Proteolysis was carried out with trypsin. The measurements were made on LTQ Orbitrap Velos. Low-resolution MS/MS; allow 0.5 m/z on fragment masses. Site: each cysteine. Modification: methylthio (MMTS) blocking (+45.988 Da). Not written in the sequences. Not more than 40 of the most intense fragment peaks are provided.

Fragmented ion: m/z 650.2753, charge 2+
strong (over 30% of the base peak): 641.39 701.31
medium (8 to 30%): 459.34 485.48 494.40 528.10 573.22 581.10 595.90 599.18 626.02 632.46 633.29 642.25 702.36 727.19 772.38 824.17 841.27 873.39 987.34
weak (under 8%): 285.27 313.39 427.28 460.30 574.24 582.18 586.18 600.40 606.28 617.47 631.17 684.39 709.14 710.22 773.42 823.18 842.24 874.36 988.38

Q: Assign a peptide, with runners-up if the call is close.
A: CYNTAQNPQSK
Confidence: firm, 99%

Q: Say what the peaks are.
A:
precursor-H2O^2: 641.39
y6: 701.31
y5: 573.22
y4: 459.34
y7: 772.38
b5-H2O: 581.10
y8: 873.39
b7: 841.27
b5: 599.18
b4: 528.10
b6: 727.19
y9^2: 494.40
y9: 987.34
y6 iso1: 702.36
b7-NH3: 824.17
b6-H2O: 709.14
y6-NH3: 684.39
b7 iso1: 842.24
y7 iso1: 773.42
y9 iso1: 988.38
y5 iso1: 574.24
b7-H2O: 823.18
y8 iso1: 874.36
y4 iso1: 460.30

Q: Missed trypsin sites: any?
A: Zero missed sites.

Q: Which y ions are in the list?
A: y4, y5, y6, y7, y8 and y9.

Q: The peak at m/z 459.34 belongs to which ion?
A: The m/z 459.34 peak is y4, meaning the last 4 residues (PQSK), charge 1+.